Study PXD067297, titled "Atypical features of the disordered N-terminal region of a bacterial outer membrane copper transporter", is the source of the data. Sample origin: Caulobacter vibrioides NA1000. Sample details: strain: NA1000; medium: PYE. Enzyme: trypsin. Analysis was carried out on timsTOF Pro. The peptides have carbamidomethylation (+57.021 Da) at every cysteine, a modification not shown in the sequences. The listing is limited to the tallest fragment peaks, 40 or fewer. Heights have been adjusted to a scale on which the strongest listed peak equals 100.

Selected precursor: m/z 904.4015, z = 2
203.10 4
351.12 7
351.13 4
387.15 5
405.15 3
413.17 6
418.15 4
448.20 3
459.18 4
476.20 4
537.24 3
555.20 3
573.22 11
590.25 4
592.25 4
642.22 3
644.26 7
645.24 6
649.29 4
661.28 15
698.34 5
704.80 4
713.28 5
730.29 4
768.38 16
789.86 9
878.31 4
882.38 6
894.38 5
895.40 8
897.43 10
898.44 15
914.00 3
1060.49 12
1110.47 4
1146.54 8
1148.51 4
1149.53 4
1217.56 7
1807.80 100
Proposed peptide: TESSANASYGAASQ[Deamidated]TSFK
Confidence: very weak, 30%
Observed mass: 1806.788 Da
Fragment assignments:
203.10 4 a2
351.12 7 unknown
351.13 4 unknown
387.15 5 b4-H2O
405.15 3 unknown
413.17 6 unknown
418.15 4 unknown
448.20 3 unknown
459.18 4 unknown
476.20 4 b5
537.24 3 unknown
555.20 3 unknown
573.22 11 b6-NH3
590.25 4 b6
592.25 4 unknown
642.22 3 unknown
644.26 7 b7-NH3
645.24 6 unknown
649.29 4 unknown
661.28 15 b7
698.34 5 y6
704.80 4 unknown
713.28 5 unknown
730.29 4 b8-H2O
768.38 16 unknown
789.86 9 unknown
878.31 4 unknown
882.38 6 unknown
894.38 5 unknown
895.40 8 prec-H2O(2+)
897.43 10 y9
898.44 15 unknown
914.00 3 unknown
1060.49 12 y10
1110.47 4 b12
1146.54 8 unknown
1148.51 4 unknown
1149.53 4 unknown
1217.56 7 unknown
1807.80 100 prec